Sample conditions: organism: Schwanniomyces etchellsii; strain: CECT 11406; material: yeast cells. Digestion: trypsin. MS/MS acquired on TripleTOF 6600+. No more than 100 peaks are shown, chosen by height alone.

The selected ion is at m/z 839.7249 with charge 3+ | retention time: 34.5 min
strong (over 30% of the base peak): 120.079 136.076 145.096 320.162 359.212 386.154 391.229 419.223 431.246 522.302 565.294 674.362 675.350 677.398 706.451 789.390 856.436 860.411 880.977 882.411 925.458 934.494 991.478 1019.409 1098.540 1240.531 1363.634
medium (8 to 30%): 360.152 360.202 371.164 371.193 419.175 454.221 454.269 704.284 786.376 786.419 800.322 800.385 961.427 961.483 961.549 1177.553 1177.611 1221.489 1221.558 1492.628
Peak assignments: 120.08 = F immonium, 136.08 = Y immonium, 145.10 = a2, 320.16 = b3, 419.22 = b4, 674.36 = y6, 789.39 = y7, 860.41 = y8, 961.48 = y9, 1177.55 = y11, 1363.63 = y13, 1492.63 = y14
Best match: TAFVWYSGLEGETDTADPFAPSR
Confidence: 0.90
PTMs: none; Molecular formula: C114H161N27O38; Calculated mass: 2516.1496 Da; Precursor error: +1.3 ppm; Precursor neutral mass: 2516.153 Da; Order taken from the database: T1-F3, W5-L9, G11-E12, T13-D14, P18-R23